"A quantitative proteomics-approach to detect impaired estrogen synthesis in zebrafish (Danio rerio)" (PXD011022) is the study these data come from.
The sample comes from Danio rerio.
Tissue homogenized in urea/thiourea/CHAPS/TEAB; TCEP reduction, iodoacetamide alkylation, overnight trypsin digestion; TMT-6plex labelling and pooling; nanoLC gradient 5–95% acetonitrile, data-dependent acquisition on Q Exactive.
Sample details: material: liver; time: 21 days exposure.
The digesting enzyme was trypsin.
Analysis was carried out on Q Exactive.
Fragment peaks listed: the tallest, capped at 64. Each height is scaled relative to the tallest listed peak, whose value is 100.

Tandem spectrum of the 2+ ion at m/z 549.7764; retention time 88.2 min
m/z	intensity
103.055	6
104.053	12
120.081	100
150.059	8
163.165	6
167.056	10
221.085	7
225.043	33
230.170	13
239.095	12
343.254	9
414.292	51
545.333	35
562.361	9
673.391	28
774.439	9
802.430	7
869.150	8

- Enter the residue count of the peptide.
  It has 7 residues.

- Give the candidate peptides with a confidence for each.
  (tmt)-LAMQEFM
Confidence in the match: 99%

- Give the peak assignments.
  120.081 F immonium | 414.292 b2 | 545.333 b3 | 673.391 b4 | 230.170 whole tag | 104.053 M immonium | 343.254 b1 | 774.439 a5 | 150.059 y1 | 802.430 b5

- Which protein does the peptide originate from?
  phosphopyruvate hydratase (eno2, Q6GQM9), residues 163 to 169 (shared; other genes: 3).

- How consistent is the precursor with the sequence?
  Calculation gives m/z 549.7799, hence an error of -6.3 ppm.

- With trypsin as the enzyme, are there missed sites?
  Zero missed sites.

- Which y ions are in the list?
  y1.